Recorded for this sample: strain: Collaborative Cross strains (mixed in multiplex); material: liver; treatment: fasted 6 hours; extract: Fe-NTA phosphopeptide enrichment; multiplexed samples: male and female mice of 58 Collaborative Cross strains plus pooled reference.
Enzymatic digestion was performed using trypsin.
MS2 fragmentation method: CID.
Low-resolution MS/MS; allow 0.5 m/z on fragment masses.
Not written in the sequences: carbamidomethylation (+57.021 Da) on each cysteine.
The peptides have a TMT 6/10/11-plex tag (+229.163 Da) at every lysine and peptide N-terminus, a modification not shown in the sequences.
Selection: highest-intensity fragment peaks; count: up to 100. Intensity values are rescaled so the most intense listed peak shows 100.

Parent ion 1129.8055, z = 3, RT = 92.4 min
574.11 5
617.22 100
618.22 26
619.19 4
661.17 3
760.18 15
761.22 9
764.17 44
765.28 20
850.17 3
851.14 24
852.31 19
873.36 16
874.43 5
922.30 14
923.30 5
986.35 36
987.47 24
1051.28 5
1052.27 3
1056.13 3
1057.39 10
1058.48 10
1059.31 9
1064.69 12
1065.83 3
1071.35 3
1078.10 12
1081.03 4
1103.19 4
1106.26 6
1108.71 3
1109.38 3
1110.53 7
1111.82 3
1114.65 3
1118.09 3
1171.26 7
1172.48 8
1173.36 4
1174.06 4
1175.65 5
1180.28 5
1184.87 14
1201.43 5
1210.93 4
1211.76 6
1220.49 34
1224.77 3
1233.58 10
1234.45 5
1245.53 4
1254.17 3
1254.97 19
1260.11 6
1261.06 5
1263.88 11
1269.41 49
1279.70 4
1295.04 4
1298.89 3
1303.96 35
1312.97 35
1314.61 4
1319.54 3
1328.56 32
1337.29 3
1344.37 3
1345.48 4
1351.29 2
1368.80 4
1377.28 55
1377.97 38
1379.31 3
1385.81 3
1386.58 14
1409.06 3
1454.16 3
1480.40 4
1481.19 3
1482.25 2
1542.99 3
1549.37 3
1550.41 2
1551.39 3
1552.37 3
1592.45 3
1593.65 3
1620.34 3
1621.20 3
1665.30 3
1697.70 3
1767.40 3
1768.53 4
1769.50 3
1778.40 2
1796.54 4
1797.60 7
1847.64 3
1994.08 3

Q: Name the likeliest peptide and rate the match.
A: ESQSVLIADGDGS[Phospho]EVS[Phospho]DEEEASFPSEER
Conf.: near certain

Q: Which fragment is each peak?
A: 617.22 [y5]; 764.17 [y6]; 851.14 [y7]; 922.30 [y8]; 1051.28 [y9]; 1180.28 [y10]; 574.11 [b3]; 661.17 [b4]; 760.18 [b5]; 873.36 [b6]; 986.35 [b7]; 1057.39 [b8]; 1172.48 [b9]; 1697.70 [b14]; 1796.54 [b15]; 1233.58 [b20 2+]; 1269.41 [b21 2+]; 1312.97 [b22 2+]; 1592.45 [y14-H3PO4]; 1184.87 [b20-H3PO4 2+]; 1220.49 [b21-H3PO4 2+]; 1263.88 [b22-H3PO4 2+]; 1303.96 [b22-H2O 2+ or b22-NH3 2+]; 618.22 [y5 13C]; 761.22 [b5 13C]; 765.28 [y6 13C]; 874.43 [b6 13C]; 923.30 [y8 13C]; 987.47 [b7 13C]; 1052.27 [y9 13C]; 1173.36 [b9 13C]; 1593.65 [y14-H3PO4 13C]